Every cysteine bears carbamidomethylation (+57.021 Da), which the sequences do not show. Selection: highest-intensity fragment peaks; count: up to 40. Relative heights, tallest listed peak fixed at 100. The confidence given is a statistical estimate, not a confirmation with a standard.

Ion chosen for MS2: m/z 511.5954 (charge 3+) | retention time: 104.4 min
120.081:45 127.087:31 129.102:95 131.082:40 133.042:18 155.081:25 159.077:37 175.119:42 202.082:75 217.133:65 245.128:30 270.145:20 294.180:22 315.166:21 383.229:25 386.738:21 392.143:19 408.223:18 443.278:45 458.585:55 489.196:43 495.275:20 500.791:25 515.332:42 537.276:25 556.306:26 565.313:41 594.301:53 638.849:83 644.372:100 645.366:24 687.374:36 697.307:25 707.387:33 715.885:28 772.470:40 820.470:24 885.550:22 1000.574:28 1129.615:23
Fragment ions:
  175.119 y1 +R
  537.276 y4 +QFS
  697.307 y5 +C
  495.275 b4
  245.128 y2-NH3
  120.081 imm(F)
  133.042 imm(C(cam))
Suggested sequence: LHMLLEVCQFSR, fairly confident
Modifications: only the fixed ones
Elemental formula: C67H109N19O18S2
Mass error: +0.3 ppm
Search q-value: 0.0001
Source protein: Spectrin beta chain, erythrocytic (Sptb, P15508)
Residues: 1996-2007
Neutral mass: 1531.764 Da
Apparently also in the isolation window: TGPFEDLKENLIR/3 at m/z 511.28, with b2 159.077, y4 515.332, y5 644.372, y6 772.470, y7 885.550, y8 1000.574, y9 1129.615

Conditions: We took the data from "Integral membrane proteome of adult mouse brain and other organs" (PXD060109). The material is from Mus musculus. Sample conditions: genotype: wild type; material: spleen; extract: integral membrane fraction (carbonate-extracted); time: adult. Cleavage enzyme: trypsin.